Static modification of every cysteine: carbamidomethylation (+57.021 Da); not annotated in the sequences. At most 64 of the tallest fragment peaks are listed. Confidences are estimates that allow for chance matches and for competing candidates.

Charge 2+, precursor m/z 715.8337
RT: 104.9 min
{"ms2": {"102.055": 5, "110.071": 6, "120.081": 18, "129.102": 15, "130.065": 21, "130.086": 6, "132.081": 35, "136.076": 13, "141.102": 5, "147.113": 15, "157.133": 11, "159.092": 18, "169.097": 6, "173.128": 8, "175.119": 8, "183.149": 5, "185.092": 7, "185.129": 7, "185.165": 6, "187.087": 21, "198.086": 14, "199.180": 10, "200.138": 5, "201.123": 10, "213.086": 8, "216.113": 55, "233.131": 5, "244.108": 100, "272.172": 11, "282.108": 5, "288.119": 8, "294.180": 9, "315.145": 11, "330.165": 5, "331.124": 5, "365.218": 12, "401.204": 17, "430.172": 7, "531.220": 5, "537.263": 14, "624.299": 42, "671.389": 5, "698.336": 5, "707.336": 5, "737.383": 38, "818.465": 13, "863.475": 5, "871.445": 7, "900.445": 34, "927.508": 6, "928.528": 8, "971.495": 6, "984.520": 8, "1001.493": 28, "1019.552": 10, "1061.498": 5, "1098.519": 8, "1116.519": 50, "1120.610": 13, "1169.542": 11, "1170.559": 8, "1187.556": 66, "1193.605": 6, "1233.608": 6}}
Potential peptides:
* GWADTYLSGDAFK | firm, 99%
PTMs: none
Intensity explained: 64%
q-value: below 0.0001
Neutral mass: 1429.653 Da
Peak annotations: b2 at 244.108 | y11 at 1187.556 | a2 at 216.113 | y10 at 1116.519 | y6 at 624.299 | y7 at 737.383 | y8 at 900.445 | y9 at 1001.493 | imm. F at 120.081 | imm. W at 159.092 | y1-H2O at 129.102 | y1 at 147.113 | y5 at 537.263 | imm. Y at 136.076 | y3 at 365.218 | y11-H2O at 1169.542 | b3 at 315.145 | internal LS at 201.123 | y2 at 294.180 | y10-H2O at 1098.519 | internal ADT at 288.119 | internal LS-CO at 173.128 | b4 at 430.172 | y1-NH3 at 130.086 | b5 at 531.220 | internal SGDA at 331.124

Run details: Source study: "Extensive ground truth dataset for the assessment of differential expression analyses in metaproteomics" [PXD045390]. Protease used: trypsin. Instrument used: Orbitrap Exploris 480. Fragmentation used: HCD.